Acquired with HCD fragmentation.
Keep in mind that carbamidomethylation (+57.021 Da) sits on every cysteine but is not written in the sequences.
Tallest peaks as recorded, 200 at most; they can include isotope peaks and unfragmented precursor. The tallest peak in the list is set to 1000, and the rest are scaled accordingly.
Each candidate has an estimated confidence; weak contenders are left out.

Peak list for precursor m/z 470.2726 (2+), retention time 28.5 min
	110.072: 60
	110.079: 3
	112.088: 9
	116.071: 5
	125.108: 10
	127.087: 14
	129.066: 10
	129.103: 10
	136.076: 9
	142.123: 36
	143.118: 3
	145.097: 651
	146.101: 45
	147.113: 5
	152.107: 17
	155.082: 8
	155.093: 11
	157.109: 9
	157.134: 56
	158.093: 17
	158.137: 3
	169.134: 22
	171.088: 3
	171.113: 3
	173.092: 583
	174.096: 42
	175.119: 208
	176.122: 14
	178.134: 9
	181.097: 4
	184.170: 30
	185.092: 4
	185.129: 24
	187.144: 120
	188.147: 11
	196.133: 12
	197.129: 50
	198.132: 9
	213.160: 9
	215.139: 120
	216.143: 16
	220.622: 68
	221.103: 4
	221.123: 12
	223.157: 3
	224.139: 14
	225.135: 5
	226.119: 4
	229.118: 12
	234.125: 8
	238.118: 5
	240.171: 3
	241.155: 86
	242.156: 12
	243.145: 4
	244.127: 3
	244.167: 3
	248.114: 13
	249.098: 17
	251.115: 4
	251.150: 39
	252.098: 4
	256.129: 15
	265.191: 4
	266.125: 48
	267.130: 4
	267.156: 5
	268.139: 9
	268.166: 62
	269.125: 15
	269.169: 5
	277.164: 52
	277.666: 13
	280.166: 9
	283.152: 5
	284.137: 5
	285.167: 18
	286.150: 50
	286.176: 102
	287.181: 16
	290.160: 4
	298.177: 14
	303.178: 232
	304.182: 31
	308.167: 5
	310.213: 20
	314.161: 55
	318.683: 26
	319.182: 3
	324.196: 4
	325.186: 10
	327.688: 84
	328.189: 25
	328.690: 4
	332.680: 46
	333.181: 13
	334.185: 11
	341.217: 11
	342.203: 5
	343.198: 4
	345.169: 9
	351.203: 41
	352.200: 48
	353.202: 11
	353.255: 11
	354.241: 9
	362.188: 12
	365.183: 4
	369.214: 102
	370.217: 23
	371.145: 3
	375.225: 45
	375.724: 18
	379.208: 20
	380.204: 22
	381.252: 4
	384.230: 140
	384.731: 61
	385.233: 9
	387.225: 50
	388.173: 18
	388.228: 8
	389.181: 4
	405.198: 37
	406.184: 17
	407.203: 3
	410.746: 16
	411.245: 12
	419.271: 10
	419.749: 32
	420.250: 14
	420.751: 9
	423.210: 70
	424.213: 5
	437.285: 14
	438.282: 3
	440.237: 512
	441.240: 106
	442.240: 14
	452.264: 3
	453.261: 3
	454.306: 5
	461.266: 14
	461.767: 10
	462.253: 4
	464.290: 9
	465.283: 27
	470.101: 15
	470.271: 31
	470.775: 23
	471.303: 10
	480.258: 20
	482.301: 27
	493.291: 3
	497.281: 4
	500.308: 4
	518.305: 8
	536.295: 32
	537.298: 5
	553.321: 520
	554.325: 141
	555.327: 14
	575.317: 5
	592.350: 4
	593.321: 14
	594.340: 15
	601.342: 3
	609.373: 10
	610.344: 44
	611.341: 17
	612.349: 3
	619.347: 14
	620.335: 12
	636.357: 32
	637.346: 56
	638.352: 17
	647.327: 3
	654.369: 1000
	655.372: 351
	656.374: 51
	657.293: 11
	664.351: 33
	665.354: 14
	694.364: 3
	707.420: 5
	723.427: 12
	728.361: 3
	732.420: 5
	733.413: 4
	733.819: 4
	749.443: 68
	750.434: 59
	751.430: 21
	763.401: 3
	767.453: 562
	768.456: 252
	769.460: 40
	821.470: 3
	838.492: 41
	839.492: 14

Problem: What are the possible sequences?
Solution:
1. TALTLHQR [99%]

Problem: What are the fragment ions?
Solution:
110.072  H immonium
112.088  R-NH3 immonium
145.097  a2
146.101  a2 M+1
155.082  b2-H2O
157.109  y1-H2O
157.134  int. AL-CO
158.093  y1-NH3
158.137  int. AL-CO M+1
173.092  b2
174.096  b2 M+1
175.119  y1
176.122  y1 M+1
185.129  int. AL
187.144  int. LT-CO
188.147  int. LT-CO M+1
197.129  int. LT-H2O
198.132  int. LT-H2O M+1
215.139  int. LT
216.143  int. LT M+1
223.157  int. LH-CO
251.150  int. LH
266.125  int. HQ
267.130  int. HQ M+1
268.166  b3-H2O
269.169  b3-H2O M+1
277.164  y4^2
277.666  y4^2 M+1
285.167  y2-H2O
286.150  y2-NH3
286.176  b3
287.181  b3 M+1
303.178  y2
304.182  y2 M+1
318.683  y5-H2O^2
319.182  y5-H2O^2 M+1
327.688  y5^2
328.189  y5^2 M+1
328.690  y5^2 M+2
334.185  int. TLH-H2O
352.200  int. TLH
353.202  int. TLH M+1
369.214  b4-H2O
370.217  b4-H2O M+1
375.225  y6-H2O^2
375.724  y6-H2O^2 M+1
379.208  int. LHQ
384.230  y6^2
384.731  y6^2 M+1
385.233  y6^2 M+2
387.225  b4
388.228  b4 M+1
410.746  y7-H2O^2
411.245  y7-H2O^2 M+1
419.749  y7^2
420.250  y7^2 M+1
420.751  y7^2 M+2
423.210  y3-NH3
424.213  y3-NH3 M+1
440.237  y3
441.240  y3 M+1
442.240  y3 M+2
461.266  precursor-H2O^2
461.767  precursor-H2O^2 M+1
465.283  int. LTLH
470.271  precursor^2
470.775  precursor^2 M+1
480.258  int. TLHQ
482.301  b5-H2O
500.308  b5
536.295  y4-NH3
537.298  y4-NH3 M+1
553.321  y4
554.325  y4 M+1
555.327  y4 M+2
636.357  y5-H2O
637.346  y5-NH3
638.352  y5-NH3 M+1
654.369  y5
655.372  y5 M+1
656.374  y5 M+2
749.443  y6-H2O
750.434  y6-NH3
751.430  y6-NH3 M+1
767.453  y6
768.456  y6 M+1
769.460  y6 M+2
821.470  y7-NH3
838.492  y7
839.492  y7 M+1

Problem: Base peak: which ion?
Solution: The ion y5 gives the peak at m/z 654.369; it corresponds to the last 5 residues (TLHQR), charge 1+.

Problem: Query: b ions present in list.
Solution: b2, b3, b4 and b5.

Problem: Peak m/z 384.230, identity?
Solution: The ion at m/z 384.230 is y6^2, corresponding to the last 6 residues (LTLHQR), charge 2+.

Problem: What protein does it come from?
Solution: Zinc finger protein 449 (ZNF449, Q6P9G9), residues 448 to 455.